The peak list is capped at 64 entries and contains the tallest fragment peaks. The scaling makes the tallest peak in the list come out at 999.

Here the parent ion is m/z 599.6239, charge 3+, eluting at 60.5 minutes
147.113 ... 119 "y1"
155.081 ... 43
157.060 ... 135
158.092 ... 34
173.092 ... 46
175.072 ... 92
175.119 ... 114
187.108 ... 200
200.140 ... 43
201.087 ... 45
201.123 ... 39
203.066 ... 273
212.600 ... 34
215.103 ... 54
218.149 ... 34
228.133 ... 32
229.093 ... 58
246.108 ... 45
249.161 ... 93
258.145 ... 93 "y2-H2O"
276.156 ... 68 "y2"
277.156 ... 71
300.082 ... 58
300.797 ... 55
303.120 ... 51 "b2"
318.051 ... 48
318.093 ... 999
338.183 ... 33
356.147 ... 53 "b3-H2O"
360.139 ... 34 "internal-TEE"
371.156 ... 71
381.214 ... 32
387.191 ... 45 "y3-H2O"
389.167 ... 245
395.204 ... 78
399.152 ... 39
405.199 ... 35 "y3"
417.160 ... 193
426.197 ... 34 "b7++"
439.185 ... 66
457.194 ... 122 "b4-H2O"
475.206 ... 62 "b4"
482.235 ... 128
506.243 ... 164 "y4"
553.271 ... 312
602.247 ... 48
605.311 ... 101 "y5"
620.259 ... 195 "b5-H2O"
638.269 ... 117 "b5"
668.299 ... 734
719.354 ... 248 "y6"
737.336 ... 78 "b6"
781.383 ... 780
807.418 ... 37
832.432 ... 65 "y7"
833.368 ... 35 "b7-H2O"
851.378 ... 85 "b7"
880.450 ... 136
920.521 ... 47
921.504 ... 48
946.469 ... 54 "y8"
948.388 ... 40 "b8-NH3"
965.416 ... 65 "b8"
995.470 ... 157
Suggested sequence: [Formyl]-HHATYVNNLNVTEEK (fair)

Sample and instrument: Sample origin: Rattus norvegicus. Conditions of this sample: strain: Sprague-Dawley; material: liver; treatment: none (standard diet alone); dose: 0 mg/kg body weight; medium: standard diet; time: 12 weeks. For digestion, trypsin was used. Fragmentation by HCD; spectra measured on Q Exactive.